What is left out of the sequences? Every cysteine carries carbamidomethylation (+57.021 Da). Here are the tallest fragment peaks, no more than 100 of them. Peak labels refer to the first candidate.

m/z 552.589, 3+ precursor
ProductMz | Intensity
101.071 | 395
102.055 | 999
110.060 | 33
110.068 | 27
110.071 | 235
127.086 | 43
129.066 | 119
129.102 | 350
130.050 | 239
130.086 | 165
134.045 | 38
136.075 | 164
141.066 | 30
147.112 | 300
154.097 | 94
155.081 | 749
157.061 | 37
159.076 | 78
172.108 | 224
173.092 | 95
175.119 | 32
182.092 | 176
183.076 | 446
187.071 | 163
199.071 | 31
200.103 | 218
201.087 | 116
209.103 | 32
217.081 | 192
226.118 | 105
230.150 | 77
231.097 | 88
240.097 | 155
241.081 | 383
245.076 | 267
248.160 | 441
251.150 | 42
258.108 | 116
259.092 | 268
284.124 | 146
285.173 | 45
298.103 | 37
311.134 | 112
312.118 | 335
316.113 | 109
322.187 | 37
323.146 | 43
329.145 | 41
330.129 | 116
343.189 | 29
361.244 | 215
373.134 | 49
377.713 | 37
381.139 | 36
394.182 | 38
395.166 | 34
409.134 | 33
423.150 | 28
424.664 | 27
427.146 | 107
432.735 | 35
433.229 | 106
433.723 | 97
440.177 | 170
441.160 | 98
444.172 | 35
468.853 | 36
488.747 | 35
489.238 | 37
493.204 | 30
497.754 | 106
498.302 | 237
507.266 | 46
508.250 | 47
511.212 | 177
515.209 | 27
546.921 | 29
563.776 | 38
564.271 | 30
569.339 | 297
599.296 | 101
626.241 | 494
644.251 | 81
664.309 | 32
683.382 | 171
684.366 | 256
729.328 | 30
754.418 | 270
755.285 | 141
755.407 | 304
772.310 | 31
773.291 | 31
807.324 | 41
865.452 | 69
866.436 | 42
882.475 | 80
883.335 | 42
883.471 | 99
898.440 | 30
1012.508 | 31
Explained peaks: {"y1": 147.112, "y2": 248.160, "y3": 361.244, "y4": 498.302, "y5": 569.339, "y5++": 285.173, "y6": 684.366, "y7": 755.407, "y9": 1012.508, "y10++": 564.271, "y12++": 664.309, "b2": 200.103, "b3": 329.145, "b6": 644.251, "b7": 773.291, "y1-H2O": 129.102, "y1-NH3": 130.086, "y2-H2O": 230.150, "y8-H2O": 865.452, "y8-NH3": 866.436, "y8-H2O++": 433.229, "y8-NH3++": 433.723, "y9-H2O++": 497.754, "b2-H2O": 182.092, "b2-NH3": 183.076, "b3-H2O": 311.134, "b3-NH3": 312.118, "b4-H2O": 440.177, "b4-NH3": 441.160, "b5-H2O": 511.212, "b6-H2O": 626.241, "b7-H2O": 755.285, "b8-H2O": 883.335, "a1": 101.071, "a2": 172.108, "internal AD-CO": 159.076, "internal AE-CO": 173.092, "internal AD": 187.071, "internal AE": 201.087, "internal AH": 209.103, "internal DE-CO": 217.081, "internal EE-CO": 231.097, "internal EQ-H2O": 240.097, "internal EE-H2O": 241.081, "internal DE": 245.076, "internal HL": 251.150, "internal EQ": 258.108, "internal EE": 259.092, "internal EAD-H2O": 298.103, "internal EAD": 316.113, "internal AHL": 322.187, "internal AEE": 330.129, "internal DEQ": 373.134, "internal AN[+0.9840]AH": 395.166, "internal ADEQ": 444.172, "immonium E": 102.055, "immonium H": 110.071}
Peptide: QAEEADEQAN[+0.9840]AHLTK [uncertain]; else QAEEADEQ[+0.9840]ANAHLTK [outside chance]
The fragments leave the site open.
Taxon: Homo sapiens | Measured neutral mass: 1654.745 Da

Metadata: This one is from Homo sapiens. The proteins had been digested by trypsin. Fragmentation: HCD.